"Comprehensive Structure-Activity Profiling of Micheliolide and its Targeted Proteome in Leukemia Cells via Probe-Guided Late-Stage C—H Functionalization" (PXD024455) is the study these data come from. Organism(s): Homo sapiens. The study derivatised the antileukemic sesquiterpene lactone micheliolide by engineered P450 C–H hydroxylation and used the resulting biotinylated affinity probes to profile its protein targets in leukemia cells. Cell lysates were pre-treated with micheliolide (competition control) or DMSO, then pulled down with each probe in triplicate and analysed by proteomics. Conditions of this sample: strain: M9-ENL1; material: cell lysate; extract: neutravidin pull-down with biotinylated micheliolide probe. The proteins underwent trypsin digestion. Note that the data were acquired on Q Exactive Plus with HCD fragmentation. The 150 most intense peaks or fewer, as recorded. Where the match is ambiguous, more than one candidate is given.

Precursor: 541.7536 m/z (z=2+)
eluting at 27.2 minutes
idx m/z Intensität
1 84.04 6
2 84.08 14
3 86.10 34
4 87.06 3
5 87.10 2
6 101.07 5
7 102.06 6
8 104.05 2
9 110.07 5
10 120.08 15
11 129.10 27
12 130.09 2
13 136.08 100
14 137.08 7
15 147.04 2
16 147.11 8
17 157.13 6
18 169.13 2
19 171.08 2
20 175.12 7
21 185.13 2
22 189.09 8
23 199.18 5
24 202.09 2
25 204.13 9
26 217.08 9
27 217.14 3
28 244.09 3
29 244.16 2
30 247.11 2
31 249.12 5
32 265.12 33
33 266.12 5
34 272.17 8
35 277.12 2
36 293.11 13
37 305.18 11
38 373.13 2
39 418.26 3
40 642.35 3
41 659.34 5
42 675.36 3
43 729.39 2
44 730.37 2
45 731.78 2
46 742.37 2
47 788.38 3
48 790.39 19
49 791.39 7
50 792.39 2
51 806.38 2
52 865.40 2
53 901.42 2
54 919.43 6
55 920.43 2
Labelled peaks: 147.11 y1 +K, 204.13 y2 +G, 305.18 y3 +T, 418.26 y4 +L, 675.36 y6 +QE, 790.39 y7 +D, 919.43 y8 +E, 293.11 b2 +YE, 129.10 y1-H2O, 130.09 y1-NH3, 901.42 y8-H2O, 265.12 a2, 244.09 int(DQ), 373.13 int(EDQ), 84.04 immonium E-H2O, 84.08 immonium K-NH3, 86.10 immonium L/I, 101.07 immonium Q, 102.06 immonium E, 136.08 immonium Y, 87.10 immonium L/I isotope, 137.08 immonium Y isotope, 266.12 a2 isotope, 791.39 y7 isotope, 792.39 y7 2nd isotope, 920.43 y8 isotope
Rank 1: YEDQELTGK
Match confidence: confident
Monoisotopic mass: 1081.4928 Da
Precursor error: -0.1 ppm
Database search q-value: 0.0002
Residues the ladder does not order: Q4-E5